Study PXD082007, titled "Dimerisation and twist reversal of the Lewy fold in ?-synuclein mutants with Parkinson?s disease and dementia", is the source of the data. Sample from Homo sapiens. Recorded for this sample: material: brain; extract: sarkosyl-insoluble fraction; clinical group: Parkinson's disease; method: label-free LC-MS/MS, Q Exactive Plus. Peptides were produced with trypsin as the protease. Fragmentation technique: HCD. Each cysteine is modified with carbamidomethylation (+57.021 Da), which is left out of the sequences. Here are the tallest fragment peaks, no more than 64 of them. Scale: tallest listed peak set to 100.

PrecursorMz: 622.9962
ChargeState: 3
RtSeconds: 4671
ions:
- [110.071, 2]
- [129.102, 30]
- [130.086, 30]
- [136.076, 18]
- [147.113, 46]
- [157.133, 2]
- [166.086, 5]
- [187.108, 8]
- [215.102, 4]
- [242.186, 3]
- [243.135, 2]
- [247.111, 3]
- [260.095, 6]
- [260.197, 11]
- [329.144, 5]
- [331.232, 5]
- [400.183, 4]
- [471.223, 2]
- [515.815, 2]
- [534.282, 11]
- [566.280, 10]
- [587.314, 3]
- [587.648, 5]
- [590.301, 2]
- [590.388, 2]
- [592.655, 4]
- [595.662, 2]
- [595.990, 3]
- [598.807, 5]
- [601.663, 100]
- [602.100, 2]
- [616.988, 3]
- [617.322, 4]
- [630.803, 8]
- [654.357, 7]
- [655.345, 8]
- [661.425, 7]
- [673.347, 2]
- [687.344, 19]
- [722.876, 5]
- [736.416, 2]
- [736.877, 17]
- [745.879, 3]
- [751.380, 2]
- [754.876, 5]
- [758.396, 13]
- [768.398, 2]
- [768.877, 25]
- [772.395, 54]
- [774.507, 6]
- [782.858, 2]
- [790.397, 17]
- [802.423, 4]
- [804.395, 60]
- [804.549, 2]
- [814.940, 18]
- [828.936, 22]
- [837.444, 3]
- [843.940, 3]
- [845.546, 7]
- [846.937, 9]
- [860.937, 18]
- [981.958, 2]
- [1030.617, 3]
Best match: VM[Oxidation]LAERRGSDELYAIK
Confidence in the match: very strong, 99%
Monoisotopic mass: 1865.9669 Da | Matched intensity: 58% | Bond coverage: 8 of 15 | Taxon: Homo sapiens | Stretches of unproven order: V1-M2, L3-E5, R6-D10
Explained peaks: 129.102 [y1-H2O+], 130.086 [y1-NH3+], 136.076 [Imm-Y], 147.113 [y1+], 242.186 [y2-H2O+], 247.111 [b2+], 260.197 [y2+], 331.232 [y3+], 566.280 [b10++], 601.663 [prec-CH4SO+++], 616.988 [prec-H2O+++], 617.322 [prec-NH3+++], 630.803 [b11++], 654.357 [y11++], 687.344 [b12++], 745.879 [y13-NH3++], 768.877 [b13++], 802.423 [y14-NH3++], 804.395 [b14++], 860.937 [b15++]